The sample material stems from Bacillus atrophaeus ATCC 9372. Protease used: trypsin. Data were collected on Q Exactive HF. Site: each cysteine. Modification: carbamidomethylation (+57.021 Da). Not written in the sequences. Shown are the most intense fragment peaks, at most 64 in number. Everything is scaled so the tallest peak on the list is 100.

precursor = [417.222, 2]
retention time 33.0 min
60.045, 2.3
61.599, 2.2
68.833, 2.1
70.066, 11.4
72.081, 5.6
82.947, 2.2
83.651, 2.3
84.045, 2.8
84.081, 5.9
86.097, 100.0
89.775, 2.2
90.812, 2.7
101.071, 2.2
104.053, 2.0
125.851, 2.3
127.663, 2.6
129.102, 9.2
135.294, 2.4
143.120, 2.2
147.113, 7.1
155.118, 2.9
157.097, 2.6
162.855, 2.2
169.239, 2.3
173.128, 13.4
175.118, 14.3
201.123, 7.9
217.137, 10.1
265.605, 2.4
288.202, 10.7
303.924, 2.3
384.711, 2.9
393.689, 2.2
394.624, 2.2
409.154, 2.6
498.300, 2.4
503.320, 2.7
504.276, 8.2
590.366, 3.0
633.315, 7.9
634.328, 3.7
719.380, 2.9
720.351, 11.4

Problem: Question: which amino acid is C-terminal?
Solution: Arginine [R].

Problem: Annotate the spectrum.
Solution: 175.118: y1 | 288.202: y2 | 504.276: y4 | 633.315: y5 | 720.351: y6 | 201.123: b2 | 173.128: a2 | 60.045: imm S | 84.045: imm E-H2O | 86.097: imm L/I

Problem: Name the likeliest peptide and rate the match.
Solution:
1. LSESEIR (firm)

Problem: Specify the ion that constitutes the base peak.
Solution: For m/z 86.097, the assignment is imm L/I: the immonium ion of leucine or isoleucine.

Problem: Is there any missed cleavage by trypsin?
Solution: Count: 0.

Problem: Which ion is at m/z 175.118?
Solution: That peak, m/z 175.118, is y1: the last residue (R), charge 1+.

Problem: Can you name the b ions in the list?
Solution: b2.